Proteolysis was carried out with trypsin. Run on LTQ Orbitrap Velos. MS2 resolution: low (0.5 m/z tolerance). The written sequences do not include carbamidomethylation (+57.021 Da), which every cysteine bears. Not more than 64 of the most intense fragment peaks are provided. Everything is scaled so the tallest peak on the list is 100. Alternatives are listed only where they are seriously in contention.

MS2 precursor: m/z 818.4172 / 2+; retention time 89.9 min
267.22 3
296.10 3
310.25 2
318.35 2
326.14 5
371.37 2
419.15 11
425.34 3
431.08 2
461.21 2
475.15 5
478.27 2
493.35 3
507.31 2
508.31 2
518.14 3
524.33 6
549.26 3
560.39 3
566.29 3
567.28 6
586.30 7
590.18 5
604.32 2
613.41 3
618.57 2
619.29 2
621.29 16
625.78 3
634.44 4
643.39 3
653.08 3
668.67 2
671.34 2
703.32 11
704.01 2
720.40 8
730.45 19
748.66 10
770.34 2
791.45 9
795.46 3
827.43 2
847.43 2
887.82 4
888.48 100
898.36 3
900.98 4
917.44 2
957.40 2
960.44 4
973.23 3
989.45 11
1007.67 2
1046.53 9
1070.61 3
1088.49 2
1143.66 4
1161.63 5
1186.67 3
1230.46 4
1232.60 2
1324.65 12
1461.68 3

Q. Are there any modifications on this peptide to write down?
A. None to report.

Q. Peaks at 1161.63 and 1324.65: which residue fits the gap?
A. The residue matching the gap of 163.02 is tyrosine (Y), residue mass 163.06.

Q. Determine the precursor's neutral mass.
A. 1634.820 Da, i.e. (m/z − 1.00728) × 2.

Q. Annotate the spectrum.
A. 507.31 (y4); 621.29 (y5); 720.40 (y6); 791.45 (y7); 888.48 (y8); 989.45 (y9); 1046.53 (y10); 1161.63 (y11); 1324.65 (y12); 1461.68 (b14); 604.32 (y5-NH3); 703.32 (y6-NH3); 730.45 (b7-H2O); 827.43 (b8-H2O); 619.29 (a6)

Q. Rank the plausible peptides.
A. VIVYDGTPAVNCTAR, probability 0.99

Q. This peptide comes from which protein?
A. ABC transporter family protein (CGC21_34055, A0A3S7WWG1), residues 540 to 554; number of other genes with the same peptide: 1.

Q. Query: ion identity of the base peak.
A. m/z 888.48: y8, the last 8 residues (PAVNCTAR), charge 1+.

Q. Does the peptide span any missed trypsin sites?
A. None present.